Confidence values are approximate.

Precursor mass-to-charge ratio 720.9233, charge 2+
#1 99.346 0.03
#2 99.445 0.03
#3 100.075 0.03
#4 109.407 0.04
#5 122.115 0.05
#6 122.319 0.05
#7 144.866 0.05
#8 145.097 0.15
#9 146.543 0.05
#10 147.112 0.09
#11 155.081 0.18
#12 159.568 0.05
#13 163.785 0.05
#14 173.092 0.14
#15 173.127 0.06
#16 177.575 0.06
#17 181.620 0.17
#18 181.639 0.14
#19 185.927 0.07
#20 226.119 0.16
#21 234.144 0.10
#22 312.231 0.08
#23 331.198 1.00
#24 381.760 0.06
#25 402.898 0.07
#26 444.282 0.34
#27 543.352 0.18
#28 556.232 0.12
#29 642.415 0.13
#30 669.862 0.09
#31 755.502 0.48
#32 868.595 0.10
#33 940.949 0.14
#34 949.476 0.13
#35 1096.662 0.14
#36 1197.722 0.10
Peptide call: ATATNNILVVLPSK
Confidence: high
Modifications: none
Error: -1.9 ppm
Share of listed intensity explained: 71%
Bonds covered: 11 of 13
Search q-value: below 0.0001
Order not shown by the fragments: A1-T2
Labelled peaks: a2 145.097, y1 147.112, b2-H2O 155.081, b2 173.092, b3-H2O 226.119, y2 234.144, LVV internal 312.231, y3 331.198, y4 444.282, y5 543.352, b6-NH3 556.232, y6 642.415, y7 755.502, y8 868.595, y10 1096.662, y11 1197.722

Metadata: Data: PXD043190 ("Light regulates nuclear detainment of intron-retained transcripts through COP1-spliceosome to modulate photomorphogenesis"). Sample species: Arabidopsis thaliana. Sample conditions: genotype: DCS1 overexpression (YFP tag); treatment: immunoprecipitation bait DCS1 (YFP tag). Protein cleavage by trypsin. Instrument: Orbitrap Fusion, HCD.